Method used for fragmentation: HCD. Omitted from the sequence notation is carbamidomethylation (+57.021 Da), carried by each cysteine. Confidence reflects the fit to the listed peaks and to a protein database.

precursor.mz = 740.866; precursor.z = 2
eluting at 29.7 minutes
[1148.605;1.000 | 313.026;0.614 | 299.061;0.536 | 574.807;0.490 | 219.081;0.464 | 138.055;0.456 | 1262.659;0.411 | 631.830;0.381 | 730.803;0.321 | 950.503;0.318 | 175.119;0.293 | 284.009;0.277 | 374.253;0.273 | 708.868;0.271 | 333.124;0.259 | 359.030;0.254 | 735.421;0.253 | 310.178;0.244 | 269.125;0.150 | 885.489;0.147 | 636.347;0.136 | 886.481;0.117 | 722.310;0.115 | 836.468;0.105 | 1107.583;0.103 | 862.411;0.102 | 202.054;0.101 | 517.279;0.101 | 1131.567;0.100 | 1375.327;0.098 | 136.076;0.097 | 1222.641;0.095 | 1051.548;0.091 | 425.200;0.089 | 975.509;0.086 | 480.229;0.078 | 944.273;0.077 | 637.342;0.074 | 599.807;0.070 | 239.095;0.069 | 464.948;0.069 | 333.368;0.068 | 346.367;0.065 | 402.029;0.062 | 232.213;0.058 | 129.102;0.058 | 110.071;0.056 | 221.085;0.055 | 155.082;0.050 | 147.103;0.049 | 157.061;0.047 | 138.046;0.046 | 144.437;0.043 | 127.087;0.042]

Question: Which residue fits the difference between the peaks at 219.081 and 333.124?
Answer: Gap of 114.043 observed, consistent with residue mass 114.043 for asparagine (N).

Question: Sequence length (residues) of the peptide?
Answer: It has 13 residues.

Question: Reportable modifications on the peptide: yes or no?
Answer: Yes, specifically oxidation on M2.

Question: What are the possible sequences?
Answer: AM[Oxidation]NPTNTVFDAKR [99%]

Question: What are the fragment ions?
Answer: 175.12 is y(1) +R | 374.25 is y(3) +AK | 636.35 is y(5) +FD | 735.42 is y(6) +V | 836.47 is y(7) +T | 950.50 is y(8) +N | 1051.55 is y(9) +T | 1148.61 is y(10) +P | 574.81 is y(10)^2+ | 1262.66 is y(11) +N | 631.83 is y(11)^2+ | 219.08 is b(2) +AM[Oxidation] | 333.12 is b(3) +N | 517.28 is y(9)-18^2+ | 1131.57 is y(10)-17 | 155.08 is b(2)-64 | 269.13 is b(3)-64 | 708.87 is prec-64^2+

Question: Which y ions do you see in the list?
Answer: y1, y3, y5, y6, y7, y8, y9, y10 and y11.

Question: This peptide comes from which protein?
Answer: Heat shock cognate 71 kDa protein (HSPA8, P11142), residues 60 to 72.

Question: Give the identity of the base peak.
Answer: The identity of the m/z 1148.605 peak is y(10): the last 10 residues (PTNTVFDAKR), charge 1+.

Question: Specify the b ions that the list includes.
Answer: b2 and b3.